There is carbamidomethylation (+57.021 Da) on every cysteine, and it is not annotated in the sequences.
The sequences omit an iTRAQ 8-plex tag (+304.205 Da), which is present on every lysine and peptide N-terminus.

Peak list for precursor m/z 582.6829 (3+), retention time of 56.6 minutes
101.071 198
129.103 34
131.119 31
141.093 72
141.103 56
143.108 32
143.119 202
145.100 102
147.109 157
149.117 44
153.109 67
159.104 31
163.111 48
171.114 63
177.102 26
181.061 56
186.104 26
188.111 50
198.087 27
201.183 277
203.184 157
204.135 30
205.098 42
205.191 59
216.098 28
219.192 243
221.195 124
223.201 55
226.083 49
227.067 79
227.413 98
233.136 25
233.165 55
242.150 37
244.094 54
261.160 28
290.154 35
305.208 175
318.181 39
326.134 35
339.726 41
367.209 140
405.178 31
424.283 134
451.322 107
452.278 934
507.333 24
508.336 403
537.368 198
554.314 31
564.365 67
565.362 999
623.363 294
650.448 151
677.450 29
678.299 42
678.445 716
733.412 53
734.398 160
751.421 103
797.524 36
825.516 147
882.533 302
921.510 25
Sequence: FLLFGIQDGK
P(correct): 0.99
Modified residues: only the fixed ones
Molecular formula: C69[13C]14H132N18[15N]2O20
Calculated mass: 1745.0337 Da
Mass error: -3.9 ppm
Explained intensity: 67%
Cleavages seen: 8 of 9
Species: Capra hircus
Measured neutral mass: 1745.027 Da
Assigned peaks:
101.071	imm Q
171.114	int GI
177.102	int FG-28
205.098	int FG
216.098	int QD-28
233.165	int LF-28
242.150	int IQ
244.094	int QD
261.160	int LF
305.208	intact tag
318.181	int LFG
367.209	y4-18^2+
424.283	a1
452.278	b1
508.336	y2
537.368	a2
565.362	b2
623.363	y3
650.448	a3
678.445	b3
733.412	y4-18
734.398	y4-17
751.421	y4
797.524	a4
825.516	b4
882.533	b5

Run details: The origin of the sample is Capra hircus. Sample conditions: strain: Anhui white goat; material: ovary; itraq mix: prepubertal and pubertal ovaries. Enzyme: trypsin. What were the spectra measured on? Q Exactive HF.